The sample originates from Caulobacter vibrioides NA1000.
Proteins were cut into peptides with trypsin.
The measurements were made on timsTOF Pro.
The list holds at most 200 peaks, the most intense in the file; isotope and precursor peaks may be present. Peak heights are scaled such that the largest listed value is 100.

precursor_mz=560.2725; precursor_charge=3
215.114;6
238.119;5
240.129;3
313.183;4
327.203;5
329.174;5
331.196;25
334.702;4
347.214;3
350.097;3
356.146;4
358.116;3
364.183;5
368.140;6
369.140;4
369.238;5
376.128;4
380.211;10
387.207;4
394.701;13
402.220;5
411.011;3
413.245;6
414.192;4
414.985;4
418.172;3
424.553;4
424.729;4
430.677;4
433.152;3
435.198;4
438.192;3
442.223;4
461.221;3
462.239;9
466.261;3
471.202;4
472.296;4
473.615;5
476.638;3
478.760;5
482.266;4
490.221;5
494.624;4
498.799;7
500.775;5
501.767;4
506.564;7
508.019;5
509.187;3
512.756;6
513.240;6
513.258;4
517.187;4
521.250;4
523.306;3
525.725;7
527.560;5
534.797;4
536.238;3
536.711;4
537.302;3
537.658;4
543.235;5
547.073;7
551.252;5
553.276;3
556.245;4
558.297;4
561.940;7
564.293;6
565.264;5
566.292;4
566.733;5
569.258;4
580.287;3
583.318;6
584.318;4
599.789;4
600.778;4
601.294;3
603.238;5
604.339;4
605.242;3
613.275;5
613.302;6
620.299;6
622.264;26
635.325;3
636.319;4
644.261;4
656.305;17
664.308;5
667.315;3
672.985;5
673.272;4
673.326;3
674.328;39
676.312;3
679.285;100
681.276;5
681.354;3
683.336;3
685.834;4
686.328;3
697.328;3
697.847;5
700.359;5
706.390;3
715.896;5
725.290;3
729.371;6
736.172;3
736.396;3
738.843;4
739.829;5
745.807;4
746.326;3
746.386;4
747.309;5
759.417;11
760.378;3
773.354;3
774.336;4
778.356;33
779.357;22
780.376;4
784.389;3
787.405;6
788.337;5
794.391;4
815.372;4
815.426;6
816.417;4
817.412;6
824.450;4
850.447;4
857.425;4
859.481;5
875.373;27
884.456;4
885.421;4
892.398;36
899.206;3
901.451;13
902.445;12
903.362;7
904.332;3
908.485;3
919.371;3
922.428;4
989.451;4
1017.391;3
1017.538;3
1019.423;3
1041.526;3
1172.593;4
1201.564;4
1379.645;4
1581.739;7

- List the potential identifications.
  GKLGGTC[Carbamidomethyl]LNVGC[Carbamidomethyl]MPSK, 99%

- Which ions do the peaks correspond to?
  m/z 331.196: y3
m/z 462.239: y4
m/z 622.264: y5
m/z 679.285: y6
m/z 778.356: y7
m/z 892.398: y8
m/z 413.245: b5
m/z 674.328: b7
m/z 787.405: b8
m/z 901.451: b9
m/z 313.183: y3-18
m/z 605.242: y5-17
m/z 875.373: y8-17
m/z 438.192: y8-17(2+)
m/z 738.843: y14-17(2+)
m/z 656.305: b7-18
m/z 442.223: b9-18(2+)
m/z 600.778: b12-17(2+)
m/z 759.417: a8
m/z 327.203: internal LNV
m/z 376.128: internal GGTC[Carbamidomethyl]
m/z 779.357: y7+i

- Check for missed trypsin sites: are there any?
  The number of missed sites is 1: after K2.

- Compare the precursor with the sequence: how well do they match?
  The calculated m/z equals 560.2740; accordingly, the error equals -2.6 ppm.

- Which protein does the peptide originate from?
  Dihydrolipoyl dehydrogenase (CCNA_00346, A0A0H3C3C8), residues 36 to 51.

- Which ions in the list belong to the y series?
  y3, y4, y5, y6, y7 and y8.